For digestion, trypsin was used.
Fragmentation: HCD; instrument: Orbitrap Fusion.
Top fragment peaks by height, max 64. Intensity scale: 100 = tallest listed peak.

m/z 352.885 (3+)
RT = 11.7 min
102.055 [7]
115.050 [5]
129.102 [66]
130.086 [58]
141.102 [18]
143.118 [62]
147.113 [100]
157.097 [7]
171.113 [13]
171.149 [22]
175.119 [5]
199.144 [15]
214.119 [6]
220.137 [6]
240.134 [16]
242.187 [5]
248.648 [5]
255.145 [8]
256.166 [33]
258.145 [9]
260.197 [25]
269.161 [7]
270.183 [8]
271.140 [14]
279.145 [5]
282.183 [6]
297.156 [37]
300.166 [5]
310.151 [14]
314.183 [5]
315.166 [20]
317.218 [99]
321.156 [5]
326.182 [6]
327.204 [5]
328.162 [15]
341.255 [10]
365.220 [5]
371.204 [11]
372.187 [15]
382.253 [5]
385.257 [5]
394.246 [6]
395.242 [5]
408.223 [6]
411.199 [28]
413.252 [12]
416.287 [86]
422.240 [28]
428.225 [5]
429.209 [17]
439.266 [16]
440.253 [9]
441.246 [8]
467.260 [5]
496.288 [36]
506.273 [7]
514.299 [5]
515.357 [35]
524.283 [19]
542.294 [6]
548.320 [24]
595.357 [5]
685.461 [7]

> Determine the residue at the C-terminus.
Lysine, written K.

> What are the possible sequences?
EK(gg)GIVVGIK [99%]

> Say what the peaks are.
147.113 (y1); 260.197 (y2); 317.218 (y3); 416.287 (y4); 515.357 (y5); 685.461 (y7); 372.187 (b2); 429.209 (b3); 542.294 (b4); 129.102 (y1-18); 130.086 (y1-17); 242.187 (y2-18); 411.199 (b3-18); 524.283 (b4-18); 102.055 (a1); 514.299 (a4); 143.118 (int GI-28); 157.097 (int VG); 171.113 (int GI); 171.149 (int VV-28); 199.144 (int VV); 256.166 (int VVG); 270.183 (int GIV); 300.166 (int K(gg)G); 413.252 (int K(gg)GI)